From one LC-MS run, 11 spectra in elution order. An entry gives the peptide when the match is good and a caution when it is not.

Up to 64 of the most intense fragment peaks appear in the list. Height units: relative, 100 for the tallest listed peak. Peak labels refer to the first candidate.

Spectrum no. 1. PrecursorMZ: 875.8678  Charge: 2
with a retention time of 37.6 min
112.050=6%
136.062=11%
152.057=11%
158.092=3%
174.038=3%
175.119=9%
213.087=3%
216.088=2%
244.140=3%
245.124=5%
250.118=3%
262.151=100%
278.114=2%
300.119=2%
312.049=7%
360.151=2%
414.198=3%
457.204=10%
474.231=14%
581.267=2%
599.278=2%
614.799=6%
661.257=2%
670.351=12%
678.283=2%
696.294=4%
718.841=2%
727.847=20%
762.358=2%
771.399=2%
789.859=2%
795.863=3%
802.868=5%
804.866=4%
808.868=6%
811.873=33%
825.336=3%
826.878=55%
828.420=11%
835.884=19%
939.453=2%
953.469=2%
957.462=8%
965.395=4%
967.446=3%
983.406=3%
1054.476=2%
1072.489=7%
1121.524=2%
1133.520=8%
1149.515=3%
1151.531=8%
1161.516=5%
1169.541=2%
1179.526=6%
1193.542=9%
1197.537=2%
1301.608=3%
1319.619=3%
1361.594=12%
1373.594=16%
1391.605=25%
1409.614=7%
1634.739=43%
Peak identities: y2 = 262.151, precursor-H3PO4++ = 826.878, b13-H3PO4 = 1391.605, y13++ = 727.847, y4 = 474.231, y6 = 670.351, y8 = 828.420, y4-NH3 = 457.204, y1 = 175.119, y9 = 957.462, y10 = 1072.489, y11++ = 614.799, b11-H3PO4 = 1179.526, y2-NH3 = 245.124, b6-H3PO4 = 696.294, b9-H3PO4 = 983.406, b7-H3PO4 = 825.336, y2-H2O = 244.140, y1-NH3 = 158.092, internal PD = 213.087, y9-H2O = 939.453, y13-H2O++ = 718.841, internal PDS = 300.119, y14-H3PO4++ = 762.358, b5-H3PO4 = 581.267, y3-NH3 = 360.151, y10-H2O = 1054.476, y7 = 771.399
ID: (+42.01)-SS(+79.97)PERDEGTPVPDSR (almost certain, 98%)
Theoretical neutral mass: 1749.7207 Da; From protein: Testis-specific Y-encoded-like protein 1 (Tspyl1, O88852); Position in protein: 2-16; Protein's organism: Mus musculus; Observed mass: 1749.721 Da; Order not fixed by the main ion series: S1-S2, P3-E4, P10-V11, P12-D13

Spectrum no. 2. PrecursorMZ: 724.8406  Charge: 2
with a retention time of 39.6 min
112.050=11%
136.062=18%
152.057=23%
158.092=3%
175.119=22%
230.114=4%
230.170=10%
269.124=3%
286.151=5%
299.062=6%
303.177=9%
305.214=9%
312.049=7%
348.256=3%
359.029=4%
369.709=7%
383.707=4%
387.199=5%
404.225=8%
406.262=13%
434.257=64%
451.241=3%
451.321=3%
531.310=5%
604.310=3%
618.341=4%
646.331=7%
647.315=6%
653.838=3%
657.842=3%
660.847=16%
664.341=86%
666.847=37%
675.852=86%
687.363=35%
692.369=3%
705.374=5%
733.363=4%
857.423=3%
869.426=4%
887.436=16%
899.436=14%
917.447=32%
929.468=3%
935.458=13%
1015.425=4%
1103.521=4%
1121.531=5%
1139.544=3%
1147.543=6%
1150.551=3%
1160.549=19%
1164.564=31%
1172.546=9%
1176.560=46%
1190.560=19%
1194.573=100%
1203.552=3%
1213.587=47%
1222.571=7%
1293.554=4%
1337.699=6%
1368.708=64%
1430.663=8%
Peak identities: y5 = 664.341, precursor-H3PO4++ = 675.852, b1 = 434.257, b4-H3PO4 = 687.363, y8-H3PO4 = 917.447, y1 = 175.119, a1 = 406.262, y2 = 303.177, intact tag = 305.214, y3 = 404.225, y5-H2O = 646.331, y5-NH3 = 647.315, y2-NH3 = 286.151, y3-NH3 = 387.199, b2 = 531.310, b3 = 618.341, y8 = 1015.425, y6-H3PO4 = 733.363, y1-NH3 = 158.092
ID: (+304.21)-EPSS(+79.97)PYTQR (almost certain, 98%)
Theoretical neutral mass: 1447.6669 Da; From protein: Terminal nucleotidyltransferase 4A (Tent4a, Q6PB75); Position in protein: 577-585; Protein's organism: Mus musculus; Observed mass: 1447.667 Da; Order not fixed by the main ion series: P5-Y6

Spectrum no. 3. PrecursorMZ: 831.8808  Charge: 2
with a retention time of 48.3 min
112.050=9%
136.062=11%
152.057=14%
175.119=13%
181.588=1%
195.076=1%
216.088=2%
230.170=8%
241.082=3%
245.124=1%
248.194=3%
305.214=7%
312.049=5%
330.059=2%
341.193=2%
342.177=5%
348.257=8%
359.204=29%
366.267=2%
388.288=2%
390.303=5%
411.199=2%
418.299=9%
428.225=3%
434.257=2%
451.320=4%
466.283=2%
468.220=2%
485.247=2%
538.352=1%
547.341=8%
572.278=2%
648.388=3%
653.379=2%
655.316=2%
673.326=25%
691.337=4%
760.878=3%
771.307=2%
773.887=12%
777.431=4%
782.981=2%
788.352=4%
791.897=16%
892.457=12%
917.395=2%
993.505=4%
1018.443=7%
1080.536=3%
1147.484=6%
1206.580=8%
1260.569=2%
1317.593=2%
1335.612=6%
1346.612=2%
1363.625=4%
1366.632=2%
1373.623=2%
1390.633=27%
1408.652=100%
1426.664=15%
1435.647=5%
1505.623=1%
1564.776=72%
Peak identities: y3 = 359.204, y7-H3PO4 = 673.326, y1 = 175.119, b5 = 892.457, b1 = 418.299, b2 = 547.341, b9-H3PO4 = 1206.580, intact tag = 305.214, y10-H3PO4 = 1018.443, y11-H3PO4 = 1147.484, y3-NH3 = 342.177, a1 = 390.303, y8-H3PO4 = 788.352, b6 = 993.505, b4 = 777.431, y4-H3PO4 = 428.225, b3 = 648.388, b7 = 1080.536, y5-H3PO4 = 485.247, y6-H3PO4 = 572.278, y3-H2O = 341.193, y7 = 771.307, y9-H3PO4 = 917.395, y2-NH3 = 245.124
ID: (+304.21)-LETEDTSGS(+79.97)PSR (almost certain, 99%)
Theoretical neutral mass: 1661.7470 Da; From protein: Lamin-B2 (Lmnb2, P21619); Position in protein: 419-430; Protein's organism: Mus musculus; Observed mass: 1661.747 Da; Order not fixed by the main ion series: G8-S9, P10-S11

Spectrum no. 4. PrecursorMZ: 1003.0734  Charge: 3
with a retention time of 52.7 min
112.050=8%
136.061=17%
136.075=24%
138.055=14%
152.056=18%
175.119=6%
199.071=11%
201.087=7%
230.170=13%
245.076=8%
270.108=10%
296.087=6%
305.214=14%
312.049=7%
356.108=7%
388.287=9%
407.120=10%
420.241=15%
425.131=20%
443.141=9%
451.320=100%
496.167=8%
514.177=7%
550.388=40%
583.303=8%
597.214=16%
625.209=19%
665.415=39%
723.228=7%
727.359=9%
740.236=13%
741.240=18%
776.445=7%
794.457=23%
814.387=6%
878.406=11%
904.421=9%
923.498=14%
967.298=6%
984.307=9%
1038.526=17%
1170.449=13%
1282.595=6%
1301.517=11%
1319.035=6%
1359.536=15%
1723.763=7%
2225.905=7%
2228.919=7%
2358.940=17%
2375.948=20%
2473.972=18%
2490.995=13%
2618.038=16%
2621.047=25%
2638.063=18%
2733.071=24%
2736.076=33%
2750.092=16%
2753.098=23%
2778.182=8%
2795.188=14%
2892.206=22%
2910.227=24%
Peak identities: imm(Y) = 136.075, b1 = 420.241, intact tag = 305.214, y10-NH3 = 1170.449, b4 = 727.359, b2 = 583.303, b5 = 814.387
ID: (+304.21)-DYSGSQGGY(+79.97)DRYSGGNYRDNYDN (less likely, 20%); alternatively (+304.21)-DYSGSQGGYDRYS(+79.97)GGNYRDNYDN (less likely, 15%); alternatively (+304.21)-DYSGSQGGYDRY(+79.97)SGGNYRDNYDN (less likely, 15%); alternatively something unlisted (about even, 50%)
Observed mass: 3006.198 Da

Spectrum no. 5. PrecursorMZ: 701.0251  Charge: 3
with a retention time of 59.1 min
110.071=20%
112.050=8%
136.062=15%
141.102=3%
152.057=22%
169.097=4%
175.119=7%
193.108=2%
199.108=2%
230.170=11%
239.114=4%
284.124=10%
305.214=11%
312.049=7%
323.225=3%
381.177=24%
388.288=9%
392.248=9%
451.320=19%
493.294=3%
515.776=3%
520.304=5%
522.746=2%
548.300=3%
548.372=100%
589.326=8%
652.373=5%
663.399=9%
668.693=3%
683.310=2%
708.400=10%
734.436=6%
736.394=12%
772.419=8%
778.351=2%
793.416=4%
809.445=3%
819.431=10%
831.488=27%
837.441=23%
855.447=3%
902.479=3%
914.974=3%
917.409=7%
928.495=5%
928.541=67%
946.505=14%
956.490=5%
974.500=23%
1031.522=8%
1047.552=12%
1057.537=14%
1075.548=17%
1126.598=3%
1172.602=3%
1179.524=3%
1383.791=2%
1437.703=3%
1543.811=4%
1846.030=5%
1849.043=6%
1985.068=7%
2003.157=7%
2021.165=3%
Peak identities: y2 = 548.372, y6 = 928.541, y5 = 831.488, internal PPAD = 381.177, b5-H3PO4 = 837.441, b6-H3PO4 = 974.500, imm(H) = 110.071, y1 = 451.320, b7-H3PO4 = 1075.548, b4-H3PO4 = 736.394, intact tag = 305.214, internal PAD = 284.124, y3 = 663.399, b1 = 392.248, b3-H3PO4 = 589.326, b5-H2O = 917.409, y4 = 734.436, b2 = 520.304, internal TH = 239.114, internal PA = 169.097, b8-H3PO4 = 1172.602, internal PA-CO = 141.102, internal TP = 199.108
ID: (+304.21)-SQS(+79.97)FTHTPPADPK(+304.21) (almost certain, 98%)
Theoretical neutral mass: 2100.0538 Da; From protein: Centrosomal protein of 170 kDa protein B (Cep170b, Q80U49); Position in protein: 419-431; Protein's organism: Mus musculus; Observed mass: 2100.053 Da; Order not fixed by the main ion series: S3-T7

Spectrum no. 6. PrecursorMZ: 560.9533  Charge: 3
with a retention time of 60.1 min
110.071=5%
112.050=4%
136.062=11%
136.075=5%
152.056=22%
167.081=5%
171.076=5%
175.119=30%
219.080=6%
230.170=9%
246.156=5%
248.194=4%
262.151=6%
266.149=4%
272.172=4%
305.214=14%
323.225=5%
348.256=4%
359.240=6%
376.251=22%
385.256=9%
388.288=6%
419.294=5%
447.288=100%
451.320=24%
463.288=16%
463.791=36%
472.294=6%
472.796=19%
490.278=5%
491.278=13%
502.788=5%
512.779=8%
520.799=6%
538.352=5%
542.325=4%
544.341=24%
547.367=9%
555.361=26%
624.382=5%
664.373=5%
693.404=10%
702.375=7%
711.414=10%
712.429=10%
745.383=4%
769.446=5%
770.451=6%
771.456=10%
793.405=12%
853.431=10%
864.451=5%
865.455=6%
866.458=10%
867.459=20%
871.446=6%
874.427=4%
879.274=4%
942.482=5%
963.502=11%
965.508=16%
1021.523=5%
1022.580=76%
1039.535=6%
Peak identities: b2 = 447.288, y1 = 175.119, y5 = 555.361, b3 = 544.341, b1 = 376.251, intact tag = 305.214, b5 = 712.429, y7-H3PO4 = 711.414, y10-H3PO4 = 1039.535, y8-H3PO4 = 871.446, y3 = 359.240, a2 = 419.294, y6-H3PO4 = 624.382, y9-H3PO4 = 942.482, y2 = 246.156, a1 = 348.256, internal APP = 266.149
ID: (+304.21)-AAPPAC(+57.02)SS(+79.97)PVLAR (highly likely, 95%)
Theoretical neutral mass: 1679.8391 Da; From protein: Zinc finger protein 518A (Znf518a, B2RRF6); Position in protein: 508-520; Protein's organism: Mus musculus; Observed mass: 1679.838 Da; Order not fixed by the main ion series: P4-A5, C6-S8, P9-V10

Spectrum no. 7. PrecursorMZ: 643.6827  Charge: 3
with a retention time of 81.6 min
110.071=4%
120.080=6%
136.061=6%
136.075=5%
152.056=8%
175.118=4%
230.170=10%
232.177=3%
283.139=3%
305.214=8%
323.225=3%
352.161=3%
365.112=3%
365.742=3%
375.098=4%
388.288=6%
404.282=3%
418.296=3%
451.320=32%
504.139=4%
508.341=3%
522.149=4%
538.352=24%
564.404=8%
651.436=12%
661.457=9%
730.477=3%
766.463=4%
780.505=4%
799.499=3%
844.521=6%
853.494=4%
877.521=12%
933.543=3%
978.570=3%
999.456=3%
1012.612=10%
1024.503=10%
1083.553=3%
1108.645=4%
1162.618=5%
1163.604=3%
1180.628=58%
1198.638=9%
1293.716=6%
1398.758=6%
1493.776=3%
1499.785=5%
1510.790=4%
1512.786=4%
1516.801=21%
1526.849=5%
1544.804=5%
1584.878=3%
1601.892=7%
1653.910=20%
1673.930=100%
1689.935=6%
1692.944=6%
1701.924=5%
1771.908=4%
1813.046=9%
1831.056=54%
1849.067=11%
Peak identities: b8-H3PO4 = 1180.628, y1 = 451.320, y2 = 538.352, y3 = 651.436, b5-H3PO4 = 877.521, intact tag = 305.214, b9-H3PO4 = 1293.716, imm(F) = 120.080, y4 = 766.463, y5 = 853.494, b6-H3PO4 = 978.570
ID: (+304.21)-RISFS(+79.97)TSDISK(+304.21) (about even, 55%); alternatively (+304.21)-RIS(+79.97)FSTSDISK(+304.21) (less likely, 20%); alternatively (+304.21)-RISFST(+79.97)SDISK(+304.21) (less likely, 15%)
From protein: Unconventional myosin-IXb (Myo9b, Q9QY06); Position in protein: 1323-1333; Protein's organism: Mus musculus; Observed mass: 1928.026 Da

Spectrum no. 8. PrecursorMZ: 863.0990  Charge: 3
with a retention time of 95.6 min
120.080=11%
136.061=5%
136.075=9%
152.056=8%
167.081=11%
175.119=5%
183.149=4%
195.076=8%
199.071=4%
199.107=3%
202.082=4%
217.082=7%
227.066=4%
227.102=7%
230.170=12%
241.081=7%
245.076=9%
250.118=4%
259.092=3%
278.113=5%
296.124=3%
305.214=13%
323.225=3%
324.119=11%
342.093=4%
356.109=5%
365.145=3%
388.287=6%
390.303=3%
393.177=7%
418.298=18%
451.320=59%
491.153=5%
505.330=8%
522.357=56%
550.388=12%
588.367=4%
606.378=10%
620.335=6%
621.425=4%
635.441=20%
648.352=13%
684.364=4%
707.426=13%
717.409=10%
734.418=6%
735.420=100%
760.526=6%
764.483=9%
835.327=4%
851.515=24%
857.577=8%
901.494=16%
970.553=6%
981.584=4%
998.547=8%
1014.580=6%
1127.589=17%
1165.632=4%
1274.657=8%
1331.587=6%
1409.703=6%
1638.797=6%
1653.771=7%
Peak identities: b4 = 735.420, y1 = 451.320, y2 = 522.357, y5 = 851.515, y3 = 635.441, b1 = 418.298, b8-H3PO4 = 1127.589, b6-H3PO4 = 901.494, a4 = 707.426, intact tag = 305.214, imm(F) = 120.080, b3 = 606.378, b4-H2O = 717.409, y4 = 764.483, imm(Y) = 136.075, b2 = 505.330, b7-H3PO4 = 998.547, b9-H3PO4 = 1274.657, internal EP = 227.102, internal SE = 217.082, y6 = 1014.580, b12-H3PO4 = 1638.797, internal NY = 278.113, internal EPS(+79.97)P = 491.153, internal NY-CO = 250.118, internal SE-H2O = 199.071, b3-H2O = 588.367, internal SN = 202.082, a1 = 390.303, internal EP-CO = 199.107, internal SNY = 365.145
ID: (+304.21)-LSTEPS(+79.97)PEFSNYSEIAK(+304.21) (almost certain, 99%)
Theoretical neutral mass: 2586.2752 Da; From protein: Reticulon-4 (Rtn4, Q99P72); Position in protein: 685-701; Protein's organism: Mus musculus; Observed mass: 2586.275 Da; Order not fixed by the main ion series: P5-N11

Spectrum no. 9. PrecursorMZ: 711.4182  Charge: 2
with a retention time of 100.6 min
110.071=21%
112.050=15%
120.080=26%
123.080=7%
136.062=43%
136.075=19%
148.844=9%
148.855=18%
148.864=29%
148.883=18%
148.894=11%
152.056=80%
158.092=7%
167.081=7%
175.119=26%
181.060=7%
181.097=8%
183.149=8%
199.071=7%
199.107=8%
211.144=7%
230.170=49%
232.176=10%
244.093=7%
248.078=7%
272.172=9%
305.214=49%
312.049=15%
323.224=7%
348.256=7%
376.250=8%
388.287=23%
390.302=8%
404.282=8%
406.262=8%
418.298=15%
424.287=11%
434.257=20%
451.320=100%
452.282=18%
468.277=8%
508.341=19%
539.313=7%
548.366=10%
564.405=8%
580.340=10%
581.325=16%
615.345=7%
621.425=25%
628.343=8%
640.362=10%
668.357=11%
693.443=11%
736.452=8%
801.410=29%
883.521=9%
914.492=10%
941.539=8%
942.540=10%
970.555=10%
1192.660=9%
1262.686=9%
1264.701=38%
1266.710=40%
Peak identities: y1 = 451.320, intact tag = 305.214, b4 = 801.410, imm(F) = 120.080, y3 = 621.425, y2 = 508.341, b1 = 452.282, a1 = 424.287, b5 = 914.492, y6 = 970.555, y5 = 883.521, y4 = 736.452, b2 = 539.313
ID: (+304.21)-FSFDLGK(+304.21) (almost certain, 99%)
Theoretical neutral mass: 1420.8211 Da; From protein: Peptidyl-prolyl cis-trans isomerase FKBP4 (Fkbp4, P30416); Position in protein: 77-83; Protein's organism: Mus musculus; Observed mass: 1420.822 Da; Order not fixed by the main ion series: none

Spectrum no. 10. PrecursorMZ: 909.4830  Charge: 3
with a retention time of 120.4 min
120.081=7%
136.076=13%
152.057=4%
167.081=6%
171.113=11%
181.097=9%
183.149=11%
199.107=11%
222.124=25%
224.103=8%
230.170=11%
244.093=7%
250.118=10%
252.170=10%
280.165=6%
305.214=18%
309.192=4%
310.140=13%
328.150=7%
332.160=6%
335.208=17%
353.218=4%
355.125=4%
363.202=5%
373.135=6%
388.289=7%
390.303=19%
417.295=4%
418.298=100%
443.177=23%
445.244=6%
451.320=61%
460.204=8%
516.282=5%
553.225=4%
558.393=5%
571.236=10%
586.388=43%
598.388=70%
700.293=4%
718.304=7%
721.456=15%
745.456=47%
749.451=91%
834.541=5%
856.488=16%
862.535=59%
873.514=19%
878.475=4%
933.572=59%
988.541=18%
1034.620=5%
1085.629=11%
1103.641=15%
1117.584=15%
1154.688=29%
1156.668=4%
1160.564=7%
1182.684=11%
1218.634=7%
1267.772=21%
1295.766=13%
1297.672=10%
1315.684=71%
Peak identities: b1 = 418.298, b4 = 749.451, y8 = 1315.684, y2 = 598.388, y1 = 451.320, b5 = 862.535, b6 = 933.572, y3 = 745.456, b3 = 586.388, internal PTED = 443.177, y4 = 873.514, a1 = 390.303, intact tag = 305.214, y5 = 988.541, y4-NH3 = 856.488, y6 = 1117.584, b8-H3PO4 = 1103.641, a4 = 721.456, imm(Y) = 136.076, internal PTE-H2O = 310.140, internal PT = 199.107, internal PT-CO = 171.113, internal PTEDQ = 571.236, y8-H2O = 1297.672, internal PT-H2O = 181.097, internal PTE = 328.150, y7 = 1218.634, internal PTEDQF = 718.304, imm(F) = 120.081, internal DQ = 244.093, internal PAY = 332.160, internal PAYL = 445.244, internal EDQ = 373.135, b7 = 1034.620, internal PAYLA = 516.282, a3 = 558.393, a5 = 834.541, internal EDQ-H2O = 355.125
ID: (+304.21)-LPAYLATS(+79.97)PIPTEDQFFK(+304.21) (almost certain, 99%)
Theoretical neutral mass: 2725.4265 Da; From protein: Phosphatidate phosphatase LPIN2 (Lpin2, Q99PI5); Position in protein: 99-116; Protein's organism: Mus musculus; Observed mass: 2725.427 Da; Order not fixed by the main ion series: P2-A3, S8-I10

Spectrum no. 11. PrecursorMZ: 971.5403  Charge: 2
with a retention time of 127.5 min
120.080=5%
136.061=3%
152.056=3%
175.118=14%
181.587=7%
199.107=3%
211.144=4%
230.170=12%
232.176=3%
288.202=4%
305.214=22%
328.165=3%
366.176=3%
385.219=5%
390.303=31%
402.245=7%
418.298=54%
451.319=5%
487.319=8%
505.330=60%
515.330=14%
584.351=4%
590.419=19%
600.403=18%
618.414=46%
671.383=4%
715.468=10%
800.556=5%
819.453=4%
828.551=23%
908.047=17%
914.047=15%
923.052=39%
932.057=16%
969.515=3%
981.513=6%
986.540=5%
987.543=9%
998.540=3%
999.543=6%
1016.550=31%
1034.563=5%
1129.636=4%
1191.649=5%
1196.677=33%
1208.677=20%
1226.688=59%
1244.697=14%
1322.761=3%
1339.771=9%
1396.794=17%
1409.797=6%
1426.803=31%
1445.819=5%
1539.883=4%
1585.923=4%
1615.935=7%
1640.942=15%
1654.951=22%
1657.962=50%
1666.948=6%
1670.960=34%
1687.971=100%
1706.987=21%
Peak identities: b2 = 505.330, y11-H3PO4 = 1226.688, b1 = 418.298, b3 = 618.414, y9-H3PO4 = 1016.550, y13-H3PO4 = 1426.803, a1 = 390.303, b5 = 828.551, intact tag = 305.214, a3 = 590.419, b3-H2O = 600.403, y4 = 515.330, y1 = 175.118, b4 = 715.468, y12-H3PO4 = 1339.771, b2-H2O = 487.319, y3 = 402.245, a5 = 800.556, imm(F) = 120.080, y3-NH3 = 385.219, y10-H3PO4 = 1129.636, y5-H3PO4 = 584.351, y6-H3PO4 = 671.383, y2 = 288.202, internal LP = 211.144, internal PT = 199.107
ID: (+304.21)-ISLPLPTFSS(+79.97)LNLR (highly likely, 90%); alternatively (+304.21)-ISLPLPTFS(+79.97)SLNLR (less likely, 5%)
Theoretical neutral mass: 1941.0661 Da; From protein: Vimentin (Vim, P20152); Position in protein: 411-424; Protein's organism: Mus musculus; Observed mass: 1941.066 Da; Order not fixed by the main ion series: P6-S10

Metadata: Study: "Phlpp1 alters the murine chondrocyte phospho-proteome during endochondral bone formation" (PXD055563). The material is from Mus musculus. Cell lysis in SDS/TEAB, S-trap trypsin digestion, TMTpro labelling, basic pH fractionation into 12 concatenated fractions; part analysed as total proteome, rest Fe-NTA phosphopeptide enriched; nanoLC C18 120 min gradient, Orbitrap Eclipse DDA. Enzyme used for proteolysis: trypsin.